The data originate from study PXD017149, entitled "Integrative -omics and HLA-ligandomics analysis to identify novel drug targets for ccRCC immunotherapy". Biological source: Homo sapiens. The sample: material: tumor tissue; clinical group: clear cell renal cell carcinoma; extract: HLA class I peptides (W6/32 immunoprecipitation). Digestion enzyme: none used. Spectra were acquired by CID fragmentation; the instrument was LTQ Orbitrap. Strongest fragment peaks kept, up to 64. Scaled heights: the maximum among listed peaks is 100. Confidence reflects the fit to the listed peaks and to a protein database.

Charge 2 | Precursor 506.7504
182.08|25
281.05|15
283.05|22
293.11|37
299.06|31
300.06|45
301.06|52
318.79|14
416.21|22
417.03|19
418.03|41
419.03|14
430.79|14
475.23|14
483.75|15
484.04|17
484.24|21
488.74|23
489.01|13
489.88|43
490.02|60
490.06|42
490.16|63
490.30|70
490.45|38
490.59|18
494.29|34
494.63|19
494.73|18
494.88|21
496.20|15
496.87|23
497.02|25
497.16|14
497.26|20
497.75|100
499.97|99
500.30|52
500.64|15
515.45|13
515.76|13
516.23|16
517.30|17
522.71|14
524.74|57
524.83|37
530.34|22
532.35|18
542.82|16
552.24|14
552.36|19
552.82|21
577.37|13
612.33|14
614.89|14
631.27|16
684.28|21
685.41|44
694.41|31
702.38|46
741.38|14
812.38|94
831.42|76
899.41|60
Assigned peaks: 497.75 precursor-H2O^2+, 812.38 y7, 831.42 b8, 899.41 y8, 702.38 b7, 293.11 y2-H2O, 182.08 y1, 416.21 b8^2+, 684.28 y6, 517.30 b5, 496.20 y4
Putative IDs:
  ISKSTGQEY | secure
Modifications: none; Molecular formula: C43H69N11O17; Monoisotopic mass: 1011.4873 Da; Precursor error: -1.0 ppm; Backbone bonds with an ion: 6 of 8; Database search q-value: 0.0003; Organism: Homo sapiens; Neutral mass: 1011.486 Da; Residues the ladder does not order: S4-T5, G6-Q7